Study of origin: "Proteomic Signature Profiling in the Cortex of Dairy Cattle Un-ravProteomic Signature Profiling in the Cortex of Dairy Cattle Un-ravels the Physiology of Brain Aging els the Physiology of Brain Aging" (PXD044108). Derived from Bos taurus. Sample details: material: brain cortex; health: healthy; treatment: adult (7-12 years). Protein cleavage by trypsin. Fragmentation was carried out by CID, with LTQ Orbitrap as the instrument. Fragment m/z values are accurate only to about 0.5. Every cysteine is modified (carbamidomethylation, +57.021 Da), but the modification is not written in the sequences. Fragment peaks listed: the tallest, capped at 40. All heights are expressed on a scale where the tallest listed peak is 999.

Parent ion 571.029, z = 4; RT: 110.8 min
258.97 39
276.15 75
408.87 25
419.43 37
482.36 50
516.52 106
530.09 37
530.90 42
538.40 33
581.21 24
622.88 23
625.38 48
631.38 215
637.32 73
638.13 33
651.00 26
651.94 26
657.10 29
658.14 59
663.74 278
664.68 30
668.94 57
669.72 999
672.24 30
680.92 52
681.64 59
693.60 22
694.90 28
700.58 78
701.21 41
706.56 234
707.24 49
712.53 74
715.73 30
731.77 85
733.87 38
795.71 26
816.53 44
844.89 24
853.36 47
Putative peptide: FQDWDKTSLENTFIHNTGK
Assignment confidence: very strong, 99%
Also possible: none
Mods: none
Molecular formula: C102H149N27O33
Calculated mass: 2280.0811 Da
Cleavages seen: 7 of 18
Protein: Receptor-type tyrosine-protein phosphatase zeta (PTPRZ1, F1MGK5)
Protein positions: 82-100
Precursor neutral mass: 2280.087 Da
Matched peaks: 816.53 is y7 | 516.52 is y9^2 | 680.92 is y12^2 | 731.77 is y13^2 | 795.71 is y14^2 | 631.38 is y16^3 | 276.15 is b2 | 538.40 is y5-18 | 663.74 is y17-18^3 or y17-17^3 | 669.72 is y17^3 or y6